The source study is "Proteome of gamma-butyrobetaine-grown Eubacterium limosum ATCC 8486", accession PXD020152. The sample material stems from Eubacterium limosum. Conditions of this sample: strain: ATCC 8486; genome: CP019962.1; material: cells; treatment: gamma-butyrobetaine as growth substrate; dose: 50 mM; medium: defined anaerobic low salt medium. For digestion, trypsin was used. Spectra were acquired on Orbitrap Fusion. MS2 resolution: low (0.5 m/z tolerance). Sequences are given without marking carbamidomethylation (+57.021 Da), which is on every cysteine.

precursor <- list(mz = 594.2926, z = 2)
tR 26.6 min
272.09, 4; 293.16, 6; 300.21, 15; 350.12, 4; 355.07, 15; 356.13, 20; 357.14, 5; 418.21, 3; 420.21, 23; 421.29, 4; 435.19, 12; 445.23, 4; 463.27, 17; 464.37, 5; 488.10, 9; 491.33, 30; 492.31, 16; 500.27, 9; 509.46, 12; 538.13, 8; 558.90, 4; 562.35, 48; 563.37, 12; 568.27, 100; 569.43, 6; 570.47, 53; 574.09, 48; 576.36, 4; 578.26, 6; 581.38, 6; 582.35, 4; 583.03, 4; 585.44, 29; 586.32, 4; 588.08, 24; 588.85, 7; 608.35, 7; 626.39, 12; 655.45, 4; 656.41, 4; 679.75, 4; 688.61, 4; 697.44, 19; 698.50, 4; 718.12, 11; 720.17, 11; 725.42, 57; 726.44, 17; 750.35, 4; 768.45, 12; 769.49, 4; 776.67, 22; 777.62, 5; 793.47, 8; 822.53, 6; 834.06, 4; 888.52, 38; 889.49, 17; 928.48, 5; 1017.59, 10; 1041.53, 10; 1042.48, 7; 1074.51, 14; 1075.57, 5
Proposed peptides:
1. LGEYYAACIK (confident)
Molecular formula: C54H82N12O16S | Theoretical neutral mass: 1186.5692 Da | Intensity explained: 51% | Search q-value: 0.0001 | From protein: Orotate phosphoribosyltransferase (pyrE, A0AAC9QVD9) | Location: 48-57 | Protein's organism: Eubacterium limosum | Neutral mass: 1186.571 Da | Stretches of unproven order: none
Fragment matches:
300.21,b3
420.21,y3
421.29,y3 iso1
435.19,a4
445.23,b4-18
463.27,b4
464.37,b4 iso1
491.33,y4
500.27,y8-18(2+)
509.46,y8(2+)
562.35,y5
563.37,y5 iso1
585.44,precursor-18(2+)
608.35,b5-18
626.39,b5
697.44,b6
698.50,b6 iso1
725.42,y6
726.44,y6 iso1
750.35,b7-18
768.45,b7
769.49,b7 iso1
888.52,y7
889.49,y7 iso1
928.48,b8
1017.59,y8
1041.53,b9
1042.48,b9 iso1
1074.51,y9
1075.57,y9 iso1